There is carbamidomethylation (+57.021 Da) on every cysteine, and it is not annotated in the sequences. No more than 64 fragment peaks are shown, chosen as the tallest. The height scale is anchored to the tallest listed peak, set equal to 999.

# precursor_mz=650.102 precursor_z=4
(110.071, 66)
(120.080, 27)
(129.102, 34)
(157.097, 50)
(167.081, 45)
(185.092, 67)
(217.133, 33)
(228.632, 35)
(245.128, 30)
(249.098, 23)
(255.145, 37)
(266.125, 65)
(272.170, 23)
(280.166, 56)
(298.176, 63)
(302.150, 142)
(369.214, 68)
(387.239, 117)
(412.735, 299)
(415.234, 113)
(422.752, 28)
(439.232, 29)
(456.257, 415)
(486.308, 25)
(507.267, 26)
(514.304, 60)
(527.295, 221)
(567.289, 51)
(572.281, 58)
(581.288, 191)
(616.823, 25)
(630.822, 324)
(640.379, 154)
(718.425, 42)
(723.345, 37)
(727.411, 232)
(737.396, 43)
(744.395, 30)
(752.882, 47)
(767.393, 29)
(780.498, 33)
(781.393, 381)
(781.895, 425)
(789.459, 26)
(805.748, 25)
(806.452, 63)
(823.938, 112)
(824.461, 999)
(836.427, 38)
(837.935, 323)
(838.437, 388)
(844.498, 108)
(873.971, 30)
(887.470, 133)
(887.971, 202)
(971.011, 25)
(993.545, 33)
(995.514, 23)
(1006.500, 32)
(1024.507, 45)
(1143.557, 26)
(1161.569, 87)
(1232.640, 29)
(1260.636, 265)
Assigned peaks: 110.07 is Imm-H; 120.08 is Imm-F; 157.10 is internal PS-CO; 167.08 is internal PS-H2O; 185.09 is internal PS; 217.13 is internal PF-CO; 228.63 is y4++; 245.13 is internal PF; 249.10 is b2-NH3+; 255.15 is y2-NH3+; 266.13 is b2+; 272.17 is y2+; 280.17 is internal PSL-H2O; 298.18 is internal PSL; 302.15 is internal PFG; 369.21 is internal PSLA; 412.74 is y8++; 415.23 is internal PFGI; 439.23 is y4-NH3+; 456.26 is y4+; 507.27 is b4+; 514.30 is internal PFGIV; 527.30 is y5+; 572.28 is b10-H2O++; 581.29 is b10++; 630.82 is b11++; 640.38 is y6+; 723.35 is b6+; 727.41 is y7+; 752.88 is b13++; 781.39 is b14++; 781.90 is b14++ M+1; 806.45 is y8-H2O+; 824.46 is y8+; 836.43 is b7+; 837.94 is b15++; 838.44 is b15++ M+1; 887.47 is b16++; 887.97 is b16++ M+1; 993.55 is y19-H2O++; 1006.50 is b9-H2O+; 1024.51 is b9+; 1143.56 is b10-H2O+; 1161.57 is b10+; 1232.64 is a11+; 1260.64 is b11+
Peptide: HQQLSELTSHVPFGIVPSLAPSPR (firm)
Mods: none
Molecular formula: C117H185N33O34
Theoretical neutral mass: 2596.3762 Da
Explained intensity: 89%
Bonds covered: 16 of 23
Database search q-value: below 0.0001
From protein: Protein TRIGALACTOSYLDIACYLGLYCEROL 4, chloroplastic (KIW84_046252, A0A9D5AVA2)
Organism: Pisum sativum
Order taken from the database: H1-Q2, Q3-L4, S5-E6, T8-S9, P12-F13, P21-S22, P23-R24

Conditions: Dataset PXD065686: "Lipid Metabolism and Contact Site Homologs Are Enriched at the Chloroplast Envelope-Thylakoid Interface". The material is from Lathyrus oleraceus. Proteolysis was carried out with trypsin. Instrument for these spectra: Orbitrap Eclipse.